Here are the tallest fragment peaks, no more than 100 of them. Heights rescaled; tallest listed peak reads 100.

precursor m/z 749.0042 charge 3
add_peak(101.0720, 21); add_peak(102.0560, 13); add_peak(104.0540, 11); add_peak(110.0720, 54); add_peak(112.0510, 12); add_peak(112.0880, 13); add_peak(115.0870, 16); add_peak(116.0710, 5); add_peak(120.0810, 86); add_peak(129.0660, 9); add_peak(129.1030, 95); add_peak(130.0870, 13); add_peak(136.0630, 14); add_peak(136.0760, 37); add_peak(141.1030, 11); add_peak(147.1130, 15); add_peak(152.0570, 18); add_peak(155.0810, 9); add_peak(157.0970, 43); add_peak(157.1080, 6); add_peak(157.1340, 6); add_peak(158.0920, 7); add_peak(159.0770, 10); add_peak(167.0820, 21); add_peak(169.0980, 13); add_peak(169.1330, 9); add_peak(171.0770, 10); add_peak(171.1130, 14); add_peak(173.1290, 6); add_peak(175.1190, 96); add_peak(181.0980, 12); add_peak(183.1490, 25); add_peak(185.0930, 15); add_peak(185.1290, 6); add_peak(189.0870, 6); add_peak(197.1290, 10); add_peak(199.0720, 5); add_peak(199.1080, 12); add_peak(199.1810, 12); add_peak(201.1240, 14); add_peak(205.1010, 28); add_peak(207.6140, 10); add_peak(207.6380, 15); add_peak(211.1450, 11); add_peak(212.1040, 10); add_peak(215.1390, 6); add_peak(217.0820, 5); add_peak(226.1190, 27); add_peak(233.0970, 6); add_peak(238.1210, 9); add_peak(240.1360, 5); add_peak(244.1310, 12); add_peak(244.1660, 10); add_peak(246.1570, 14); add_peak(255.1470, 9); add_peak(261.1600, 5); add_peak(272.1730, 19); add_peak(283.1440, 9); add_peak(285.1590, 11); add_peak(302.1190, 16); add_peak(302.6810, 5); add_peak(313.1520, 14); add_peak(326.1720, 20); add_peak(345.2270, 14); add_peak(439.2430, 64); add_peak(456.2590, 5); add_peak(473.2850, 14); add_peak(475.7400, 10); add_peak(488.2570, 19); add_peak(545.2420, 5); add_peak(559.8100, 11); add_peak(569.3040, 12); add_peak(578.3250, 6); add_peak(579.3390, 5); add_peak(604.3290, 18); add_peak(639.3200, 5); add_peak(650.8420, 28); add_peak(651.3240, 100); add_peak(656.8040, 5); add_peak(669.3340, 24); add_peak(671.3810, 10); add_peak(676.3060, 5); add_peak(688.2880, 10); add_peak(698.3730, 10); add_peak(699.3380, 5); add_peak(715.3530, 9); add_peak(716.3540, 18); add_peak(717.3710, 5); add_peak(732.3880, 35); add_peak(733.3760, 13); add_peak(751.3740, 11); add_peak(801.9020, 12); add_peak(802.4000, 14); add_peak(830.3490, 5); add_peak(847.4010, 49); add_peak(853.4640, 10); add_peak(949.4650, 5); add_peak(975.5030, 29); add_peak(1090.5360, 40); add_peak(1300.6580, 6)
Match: TMS(+79.97)DKTSNPLDKDQMQGLR
Posterior probability: 95%
Mods: phosphorylation on S3
Molecular formula: C87H150N27O36PS2
Calculated mass: 2243.9916 Da
Precursor error: -0.4 ppm
Explained intensity: 32%
Bond coverage: 12 of 18
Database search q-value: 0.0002
Source protein: Nuclear protein SNF4 (NCU01471, V5ILJ9)
Protein positions: 72-90
Organism: Neurospora crassa
Observed mass: 2243.991 Da
Fragment ions: 175.1190: y1; 847.4010: y7; 1090.5360: y9; 732.3880: y6; 975.5030: y8; 650.8420: y11^2; 205.1010: a2; 101.0720: Imm-Q; 326.1720: internal PLD; 488.2570: y8^2; 604.3290: y5; 716.3540: parent-H3PO4^3; 302.1190: b3-H3PO4; 473.2850: y4; 802.4000: y14^2 13C; 345.2270: y3; 112.0880: Imm-R-NH3; 801.9020: y14^2; 751.3740: y13^2; 104.0540: Imm-M; 715.3530: y6-NH3; 158.0920: y1-NH3; 1300.6580: y11; 233.0970: b2; 157.1080: y1-H2O; 545.2420: b5-H3PO4; 456.2590: y4-NH3; 699.3380: y12-NH3^2

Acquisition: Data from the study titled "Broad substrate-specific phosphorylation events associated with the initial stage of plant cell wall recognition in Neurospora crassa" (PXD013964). Organism(s): Neurospora crassa. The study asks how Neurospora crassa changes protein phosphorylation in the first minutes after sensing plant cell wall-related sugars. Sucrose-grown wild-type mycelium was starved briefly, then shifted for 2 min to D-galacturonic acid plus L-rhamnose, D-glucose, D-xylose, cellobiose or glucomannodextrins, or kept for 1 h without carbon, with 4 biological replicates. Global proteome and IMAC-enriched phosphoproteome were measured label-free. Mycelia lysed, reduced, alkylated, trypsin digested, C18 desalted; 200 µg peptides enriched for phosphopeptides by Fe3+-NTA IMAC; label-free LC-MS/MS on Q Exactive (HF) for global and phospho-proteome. The sample: strain: FGSC 2489; genotype: wild type; medium: Vogel's salts, pre-grown on 2% sucrose; treatment: D-galacturonic acid + L-rhamnose; dose: 1 mM each; time: 2 minute; extract: IMAC phosphopeptide enrichment. Protein digestion was performed with trypsin.